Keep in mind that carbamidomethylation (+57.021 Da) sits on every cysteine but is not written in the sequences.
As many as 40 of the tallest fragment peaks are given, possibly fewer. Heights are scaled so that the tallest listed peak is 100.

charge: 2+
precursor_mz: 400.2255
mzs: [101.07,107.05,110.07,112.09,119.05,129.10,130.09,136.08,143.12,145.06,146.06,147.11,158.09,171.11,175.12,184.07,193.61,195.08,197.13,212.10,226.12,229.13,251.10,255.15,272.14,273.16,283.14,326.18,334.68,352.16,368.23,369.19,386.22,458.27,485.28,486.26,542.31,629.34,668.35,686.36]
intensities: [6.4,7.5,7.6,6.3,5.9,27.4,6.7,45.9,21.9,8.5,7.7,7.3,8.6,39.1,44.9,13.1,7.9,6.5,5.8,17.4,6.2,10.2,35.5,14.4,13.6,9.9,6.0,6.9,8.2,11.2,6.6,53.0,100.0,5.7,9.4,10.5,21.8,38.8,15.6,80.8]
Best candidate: LGSGVPNR
Probability: 0.99
Mods: none
Chemical formula: C33H58N12O11
Calculated monoisotopic mass: 798.4348 Da
Share of listed intensity explained: 64%
Cleavages seen: 6 of 7
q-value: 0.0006
Precursor neutral mass: 798.436 Da
Order not fixed by the main ion series: P6-N7
Ions assigned:
m/z 112.09: immonium R-NH3
m/z 143.12: a2+
m/z 145.06: internal-GS
m/z 158.09: y1-NH3+
m/z 171.11: b2+
m/z 175.12: y1+
m/z 197.13: internal-VP
m/z 212.10: internal-PN
m/z 272.14: y2-NH3+
m/z 334.68: y7-H2O++
m/z 369.19: y3-NH3+
m/z 386.22: y3+
m/z 485.28: y4+
m/z 542.31: y5+
m/z 629.34: y6+
m/z 668.35: y7-H2O+
m/z 686.36: y7+

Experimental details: The sample was obtained from Rattus norvegicus. Recorded for this sample: method: nanoLC-MS/MS, data-dependent acquisition, label-free. The protein sample was treated with trypsin for digestion.